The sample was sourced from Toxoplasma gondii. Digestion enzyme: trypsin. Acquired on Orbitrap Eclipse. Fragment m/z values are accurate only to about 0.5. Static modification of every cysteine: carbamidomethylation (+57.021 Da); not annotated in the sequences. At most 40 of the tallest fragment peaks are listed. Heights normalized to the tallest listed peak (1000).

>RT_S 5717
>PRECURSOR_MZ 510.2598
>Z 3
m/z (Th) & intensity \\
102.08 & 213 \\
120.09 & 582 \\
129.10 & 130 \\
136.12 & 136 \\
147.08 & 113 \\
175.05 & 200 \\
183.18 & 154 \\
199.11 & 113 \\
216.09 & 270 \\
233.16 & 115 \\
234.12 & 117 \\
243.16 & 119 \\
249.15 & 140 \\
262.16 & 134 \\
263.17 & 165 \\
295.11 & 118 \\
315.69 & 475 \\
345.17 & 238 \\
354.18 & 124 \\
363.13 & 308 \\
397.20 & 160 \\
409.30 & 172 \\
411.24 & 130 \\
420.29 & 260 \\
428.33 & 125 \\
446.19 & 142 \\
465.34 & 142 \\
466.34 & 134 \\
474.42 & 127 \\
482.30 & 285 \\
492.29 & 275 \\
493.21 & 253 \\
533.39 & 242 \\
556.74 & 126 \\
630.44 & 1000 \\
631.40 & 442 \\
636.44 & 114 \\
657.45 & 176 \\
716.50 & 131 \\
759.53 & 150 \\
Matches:
1. FTNFFLEPLMNR | 99%
Mods: none
Mass error: +2.1 ppm
Share of listed intensity explained: 53%
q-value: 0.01
Residues whose order the peaks leave open: F1-T2, M10-N11
Peak assignments: Imm-F (120.09); y1 (175.05); b2 (249.15); y5 2+ (315.69); b3-H2O (345.17); b3 (363.13); y3 (420.29); b4-H2O (492.29); y4 (533.39); y5 (630.44); y5 13C (631.40); b5 (657.45); y6 (759.53)